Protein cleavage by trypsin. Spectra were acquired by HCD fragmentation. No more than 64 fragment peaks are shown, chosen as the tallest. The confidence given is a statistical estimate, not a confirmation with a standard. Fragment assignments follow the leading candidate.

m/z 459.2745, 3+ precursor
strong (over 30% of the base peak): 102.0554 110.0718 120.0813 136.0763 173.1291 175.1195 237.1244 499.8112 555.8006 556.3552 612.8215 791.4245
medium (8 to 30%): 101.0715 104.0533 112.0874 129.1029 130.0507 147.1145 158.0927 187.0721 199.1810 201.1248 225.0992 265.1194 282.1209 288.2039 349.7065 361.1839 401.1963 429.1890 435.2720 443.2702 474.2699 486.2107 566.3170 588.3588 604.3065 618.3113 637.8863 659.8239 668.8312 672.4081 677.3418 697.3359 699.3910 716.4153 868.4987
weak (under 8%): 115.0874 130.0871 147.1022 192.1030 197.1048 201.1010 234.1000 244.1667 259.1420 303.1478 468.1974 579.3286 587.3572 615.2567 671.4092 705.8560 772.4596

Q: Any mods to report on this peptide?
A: None to report.

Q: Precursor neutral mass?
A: With 1.00728 as the proton mass, (m/z − 1.00728) × 3 = 1374.802 Da.

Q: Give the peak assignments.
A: 175.1195 y1 +R; 672.4081 y6; 443.2702 y8 2+ +GR; 499.8112 y9 2+ +L; 556.3552 y10 2+ +L; 637.8863 y11 2+ +Y; 265.1194 b2 +TY; 158.0927 y1-NH3; 259.1420 y2-NH3; 868.4987 y8-NH3; 237.1244 a2; 112.0874 Imm-R-NH3; 136.0763 Imm-Y

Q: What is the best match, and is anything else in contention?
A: TYLLGRPVSITR
Confidence: 99%

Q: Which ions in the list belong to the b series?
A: b2.

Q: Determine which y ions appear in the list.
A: y1, y6, y8, y9, y10 and y11.